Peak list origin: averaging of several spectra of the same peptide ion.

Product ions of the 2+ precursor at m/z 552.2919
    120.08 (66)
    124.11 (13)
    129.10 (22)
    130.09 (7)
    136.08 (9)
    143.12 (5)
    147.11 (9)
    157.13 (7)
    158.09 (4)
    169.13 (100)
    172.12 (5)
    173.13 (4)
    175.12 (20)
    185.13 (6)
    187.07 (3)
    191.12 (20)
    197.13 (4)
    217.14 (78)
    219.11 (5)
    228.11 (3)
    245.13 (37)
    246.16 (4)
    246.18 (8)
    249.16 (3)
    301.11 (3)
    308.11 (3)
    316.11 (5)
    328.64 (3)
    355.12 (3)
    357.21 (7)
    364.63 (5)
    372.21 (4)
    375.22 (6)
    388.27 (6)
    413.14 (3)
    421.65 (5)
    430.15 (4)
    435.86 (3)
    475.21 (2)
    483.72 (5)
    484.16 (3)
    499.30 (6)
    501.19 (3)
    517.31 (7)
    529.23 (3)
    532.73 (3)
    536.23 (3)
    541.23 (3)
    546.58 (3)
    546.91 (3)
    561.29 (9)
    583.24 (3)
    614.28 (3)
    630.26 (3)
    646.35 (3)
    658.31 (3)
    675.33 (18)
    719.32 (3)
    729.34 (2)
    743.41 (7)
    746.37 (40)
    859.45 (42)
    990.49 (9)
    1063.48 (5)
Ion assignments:
147.11,y1 +K
246.18,y2 +V
375.22,y3 +E
561.29,y5 +GE
675.33,y6 +N
746.37,y7 +A
859.45,y8 +I
990.49,y9 +M
245.13,b2 +LM
129.10,y1-H2O
130.09,y1-NH3
357.21,y3-H2O
658.31,y6-NH3
217.14,a2
301.11,int NGE
316.11,int GEE
430.15,int NGEE
Possible peptides:
  LMIANGEEVK (confidence 99%)
Elemental formula: C47H82N12O16S | Theoretical neutral mass: 1102.5692 Da | Cleavages seen: 8 of 9 | Source protein: Large ribosomal subunit protein bL21 (rplU, P0AG48) | Residues the ladder does not order: G6-E7

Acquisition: The origin of the sample is Escherichia coli. The method of fragmentation was HCD.